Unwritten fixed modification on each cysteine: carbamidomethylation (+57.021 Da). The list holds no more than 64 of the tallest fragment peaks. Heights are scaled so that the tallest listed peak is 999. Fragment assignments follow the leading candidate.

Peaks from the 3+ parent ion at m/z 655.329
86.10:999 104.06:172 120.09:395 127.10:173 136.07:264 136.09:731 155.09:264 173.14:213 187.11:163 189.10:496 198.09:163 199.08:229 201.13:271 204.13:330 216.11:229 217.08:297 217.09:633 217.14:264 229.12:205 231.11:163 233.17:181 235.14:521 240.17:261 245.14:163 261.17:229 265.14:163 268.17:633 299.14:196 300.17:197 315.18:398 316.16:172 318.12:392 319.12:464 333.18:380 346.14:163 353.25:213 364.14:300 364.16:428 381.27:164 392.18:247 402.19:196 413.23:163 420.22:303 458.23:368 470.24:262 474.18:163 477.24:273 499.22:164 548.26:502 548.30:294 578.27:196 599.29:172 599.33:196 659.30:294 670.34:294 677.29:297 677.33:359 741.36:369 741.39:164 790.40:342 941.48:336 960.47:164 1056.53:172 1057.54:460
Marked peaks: 187.11 is y2-NH3, 199.08 is b2-H2O, 204.13 is y2, 217.08 is b2, 315.18 is y3-H2O, 316.16 is y3-NH3, 333.18 is y3, 346.14 is b3-H2O, 364.14 is b3, 402.19 is y4-H2O, 420.22 is y4, 477.24 is b4, 548.26 is y6, 659.30 is y7-H2O, 670.34 is y14-NH3++, 677.33 is y7, 790.40 is y8, 960.47 is y10, 1057.54 is y11
Peptide matches:
1. SEFLMADIPGIIEGASEGK, probability 99%
PTMs: none; Elemental formula: C86H138N20O30S; Calculated mass: 1962.9608 Da; Matched intensity: 30%; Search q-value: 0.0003; From protein: GTPase Obg (obg, Q9ZMD3); Position in protein: 204-222; Species: Helicobacter pylori; Neutral mass: 1962.965 Da

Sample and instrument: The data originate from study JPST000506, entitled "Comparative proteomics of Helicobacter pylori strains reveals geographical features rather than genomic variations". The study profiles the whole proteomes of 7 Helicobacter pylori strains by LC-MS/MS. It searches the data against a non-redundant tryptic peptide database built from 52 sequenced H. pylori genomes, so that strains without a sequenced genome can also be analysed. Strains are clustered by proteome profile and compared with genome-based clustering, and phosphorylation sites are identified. Sample details: organism: Helicobacter pylori. The protein sample was treated with trypsin for digestion.